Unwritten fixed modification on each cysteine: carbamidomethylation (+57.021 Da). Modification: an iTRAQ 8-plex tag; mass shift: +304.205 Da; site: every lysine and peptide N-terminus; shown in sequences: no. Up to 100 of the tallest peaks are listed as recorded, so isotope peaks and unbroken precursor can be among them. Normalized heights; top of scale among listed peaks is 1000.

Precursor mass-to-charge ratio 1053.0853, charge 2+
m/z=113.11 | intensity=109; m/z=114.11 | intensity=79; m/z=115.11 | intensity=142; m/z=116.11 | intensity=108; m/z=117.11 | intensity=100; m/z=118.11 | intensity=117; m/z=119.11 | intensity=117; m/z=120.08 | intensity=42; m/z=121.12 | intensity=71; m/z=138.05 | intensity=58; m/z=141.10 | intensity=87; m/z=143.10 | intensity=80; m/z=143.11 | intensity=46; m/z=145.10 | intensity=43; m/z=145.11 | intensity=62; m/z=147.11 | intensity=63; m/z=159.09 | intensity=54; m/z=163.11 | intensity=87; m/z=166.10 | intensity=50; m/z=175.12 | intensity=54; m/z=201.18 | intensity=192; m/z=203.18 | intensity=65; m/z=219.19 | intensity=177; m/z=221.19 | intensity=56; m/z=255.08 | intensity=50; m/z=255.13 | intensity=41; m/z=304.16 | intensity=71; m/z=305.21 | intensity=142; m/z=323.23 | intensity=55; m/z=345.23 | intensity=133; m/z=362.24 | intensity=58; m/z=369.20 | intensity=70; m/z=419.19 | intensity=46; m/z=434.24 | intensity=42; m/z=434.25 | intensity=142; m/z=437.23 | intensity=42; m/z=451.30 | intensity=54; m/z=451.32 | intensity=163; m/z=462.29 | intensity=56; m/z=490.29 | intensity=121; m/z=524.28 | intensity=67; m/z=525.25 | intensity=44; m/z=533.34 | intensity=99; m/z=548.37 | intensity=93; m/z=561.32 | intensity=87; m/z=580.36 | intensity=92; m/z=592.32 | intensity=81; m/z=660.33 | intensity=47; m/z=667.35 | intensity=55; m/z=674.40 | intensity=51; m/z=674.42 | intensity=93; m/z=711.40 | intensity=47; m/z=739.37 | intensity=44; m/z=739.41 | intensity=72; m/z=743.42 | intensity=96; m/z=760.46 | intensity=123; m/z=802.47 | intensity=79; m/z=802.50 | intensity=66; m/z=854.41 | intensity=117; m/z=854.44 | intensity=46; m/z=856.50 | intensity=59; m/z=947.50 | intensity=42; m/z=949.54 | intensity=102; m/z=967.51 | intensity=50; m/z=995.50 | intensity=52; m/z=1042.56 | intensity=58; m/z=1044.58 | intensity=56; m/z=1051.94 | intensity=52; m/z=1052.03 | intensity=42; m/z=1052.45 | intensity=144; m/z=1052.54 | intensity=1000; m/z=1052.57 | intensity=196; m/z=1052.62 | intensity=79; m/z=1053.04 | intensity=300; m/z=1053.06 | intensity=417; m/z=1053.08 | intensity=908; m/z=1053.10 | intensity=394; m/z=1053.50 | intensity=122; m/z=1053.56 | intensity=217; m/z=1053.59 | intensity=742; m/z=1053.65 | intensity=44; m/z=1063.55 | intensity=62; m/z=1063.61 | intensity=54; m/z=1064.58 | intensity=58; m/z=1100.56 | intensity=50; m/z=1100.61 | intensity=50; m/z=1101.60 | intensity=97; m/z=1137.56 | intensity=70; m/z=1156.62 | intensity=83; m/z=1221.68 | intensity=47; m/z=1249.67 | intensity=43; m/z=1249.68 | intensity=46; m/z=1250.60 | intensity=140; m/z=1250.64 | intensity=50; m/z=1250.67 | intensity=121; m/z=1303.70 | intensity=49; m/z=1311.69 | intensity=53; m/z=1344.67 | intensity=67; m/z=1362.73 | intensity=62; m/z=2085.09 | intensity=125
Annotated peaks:
* 451.32 = y1
* 580.36 = y2
* 743.42 = y3
* 856.50 = y4
* 1042.56 = y5
* 1156.62 = y6
* 1303.70 = y7
* 362.24 = b1
* 490.29 = b2
* 561.32 = b3
* 674.42 = b4
* 802.47 = b5
* 949.54 = b6
* 1249.67 = b8
* 1362.73 = b9
* 462.29 = a2
* 533.34 = a3
* 1044.58 = p-NH3^2+
* 1053.08 = p^2+
* 159.09 = immonium W
* 305.21 = intact tag
* 113.11 = tag reporter
* 114.11 = tag reporter
* 115.11 = tag reporter
* 116.11 = tag reporter
* 117.11 = tag reporter
* 118.11 = tag reporter
* 119.11 = tag reporter
* 121.12 = tag reporter
Ranked matches:
1. GQALQFNWLYEK [99%]
Molecular formula: C85[13C]14H149N23[15N]2O25; Precursor mass error: -0.3 ppm; Intensity explained: 30%; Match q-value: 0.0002; Precursor neutral mass: 2104.156 Da; Residues whose order the peaks leave open: none

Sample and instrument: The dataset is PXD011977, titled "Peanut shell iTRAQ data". The sample analysed here came from Arachis hypogaea. Experimental condition: run type: fraction series; material: shell; extract: high-pH reversed-phase peptide fraction; itraq channels: mixed treatment conditions. The protein sample was treated with trypsin for digestion. Spectrometer: TripleTOF 5600.